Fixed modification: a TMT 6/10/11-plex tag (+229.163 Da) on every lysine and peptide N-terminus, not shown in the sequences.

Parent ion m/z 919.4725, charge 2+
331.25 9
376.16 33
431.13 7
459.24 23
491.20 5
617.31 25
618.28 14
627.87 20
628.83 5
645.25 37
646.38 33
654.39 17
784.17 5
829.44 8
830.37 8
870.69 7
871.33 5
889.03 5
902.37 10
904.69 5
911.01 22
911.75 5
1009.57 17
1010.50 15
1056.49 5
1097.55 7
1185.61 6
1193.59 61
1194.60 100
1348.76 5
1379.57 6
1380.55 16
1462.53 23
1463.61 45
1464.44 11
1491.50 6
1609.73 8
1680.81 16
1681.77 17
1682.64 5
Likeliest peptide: TQWPSPEEYDK - 99%
Chemical formula: C78[13C]8H126N16[15N]2O26; Precursor error: +0.3 ppm; Bonds covered: 7 of 10; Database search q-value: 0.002
Peaks accounted for: b1 = 331.25, y1 = 376.16, a2 = 431.13, b2 = 459.24, y2 = 491.20, a3 = 617.31, b3 = 645.25, y3 = 654.39, b5 = 829.44, y6 = 1009.57, y8 = 1193.59, y9 = 1379.57, b10 = 1462.53

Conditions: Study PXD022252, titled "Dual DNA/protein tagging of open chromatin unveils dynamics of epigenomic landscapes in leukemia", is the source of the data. Source species: Homo sapiens. Digestion enzyme: trypsin. Instrument: LTQ Orbitrap, CID. Fragment tolerance: 0.5 m/z.